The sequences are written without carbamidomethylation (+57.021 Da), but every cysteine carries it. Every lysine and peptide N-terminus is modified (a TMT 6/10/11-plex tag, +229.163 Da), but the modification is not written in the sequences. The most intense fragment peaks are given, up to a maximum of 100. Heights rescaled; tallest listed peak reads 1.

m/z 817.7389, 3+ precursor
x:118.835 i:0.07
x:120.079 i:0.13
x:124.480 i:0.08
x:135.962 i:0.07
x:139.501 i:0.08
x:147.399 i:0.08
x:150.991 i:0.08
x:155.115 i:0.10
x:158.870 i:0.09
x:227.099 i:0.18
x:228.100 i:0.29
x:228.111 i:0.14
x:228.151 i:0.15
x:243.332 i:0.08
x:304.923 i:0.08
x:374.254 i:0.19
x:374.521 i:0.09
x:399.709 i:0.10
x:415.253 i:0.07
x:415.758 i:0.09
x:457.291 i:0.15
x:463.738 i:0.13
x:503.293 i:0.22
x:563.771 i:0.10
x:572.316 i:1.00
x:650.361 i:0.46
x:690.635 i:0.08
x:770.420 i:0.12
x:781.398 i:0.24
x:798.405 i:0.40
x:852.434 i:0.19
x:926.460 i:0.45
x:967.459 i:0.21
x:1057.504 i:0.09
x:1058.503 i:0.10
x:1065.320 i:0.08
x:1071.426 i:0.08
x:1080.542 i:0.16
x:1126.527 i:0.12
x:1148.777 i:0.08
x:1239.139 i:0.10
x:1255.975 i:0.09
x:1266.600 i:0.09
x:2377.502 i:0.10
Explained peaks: 781.398 -> y4; 852.434 -> y5; 967.459 -> y6; 1080.542 -> y7; 457.291 -> b2; 572.316 -> b3; 798.405 -> b5; 926.460 -> b6; 1057.504 -> b7; 1126.527 -> b8-H2O; 227.099 -> int PE; 120.079 -> imm F; 1058.503 -> b7+i
Likeliest peptide: NLDPEQMSQVLDAM(+15.99)FE(-18.01)K
Estimated confidence: 85%
Modified residues: oxidation on M14 and dehydration on E16
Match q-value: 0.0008
From protein: cAMP-dependent protein kinase type II-beta regulatory subunit (Prkar2b, P31324)
Residues: 155-171
Species: Mus musculus
Neutral mass: 2450.195 Da
Residues the ladder does not order: N1-L2, P4-E5, S8-V10, M14-K17

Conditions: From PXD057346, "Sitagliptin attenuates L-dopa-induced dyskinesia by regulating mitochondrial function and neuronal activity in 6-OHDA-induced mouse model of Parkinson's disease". The analysed material came from Mus musculus. Conditions of this sample: run type: fraction series; material: striatum; mixed conditions: vehicle + L-dopa and sitagliptin + L-dopa; fraction: fraction 09. For digestion, trypsin was used. Instrument: Orbitrap Exploris 240, HCD.